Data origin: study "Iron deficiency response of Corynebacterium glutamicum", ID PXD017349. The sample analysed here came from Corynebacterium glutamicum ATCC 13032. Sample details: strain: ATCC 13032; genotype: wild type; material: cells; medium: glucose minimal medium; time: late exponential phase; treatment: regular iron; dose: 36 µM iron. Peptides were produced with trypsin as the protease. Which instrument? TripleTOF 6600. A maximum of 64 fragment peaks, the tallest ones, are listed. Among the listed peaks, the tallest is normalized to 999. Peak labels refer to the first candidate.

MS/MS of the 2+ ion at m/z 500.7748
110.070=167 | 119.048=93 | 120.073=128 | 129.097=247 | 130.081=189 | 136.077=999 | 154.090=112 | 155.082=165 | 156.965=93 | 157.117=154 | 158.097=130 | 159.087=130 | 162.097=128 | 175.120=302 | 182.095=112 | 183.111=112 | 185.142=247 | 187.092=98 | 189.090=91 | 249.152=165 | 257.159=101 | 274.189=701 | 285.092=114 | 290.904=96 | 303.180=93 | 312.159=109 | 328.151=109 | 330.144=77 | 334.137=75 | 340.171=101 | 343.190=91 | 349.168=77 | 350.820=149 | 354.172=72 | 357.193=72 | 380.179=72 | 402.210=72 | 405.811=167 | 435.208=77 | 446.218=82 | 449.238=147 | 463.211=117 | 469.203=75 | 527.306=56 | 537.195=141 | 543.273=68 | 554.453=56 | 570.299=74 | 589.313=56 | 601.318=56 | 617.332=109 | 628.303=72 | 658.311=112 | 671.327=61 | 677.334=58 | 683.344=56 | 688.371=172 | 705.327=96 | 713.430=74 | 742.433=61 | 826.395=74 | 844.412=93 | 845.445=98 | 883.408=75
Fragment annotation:
175.120  y1
274.189  y2
617.332  y5
688.371  y6
257.159  y2-NH3
671.327  y6-NH3
182.095  b2-H2O
Sequence: QAIALDDVR (prob. 95%)
Modified residues: none | Calculated monoisotopic mass: 999.5349 Da | Mass error: +0.1 ppm | Matched intensity: 18% | Backbone bonds with an ion: 4 of 8 | Species: Corynebacterium glutamicum | Observed mass: 999.535 Da | Stretches of unproven order: Q1-I3, L5-D7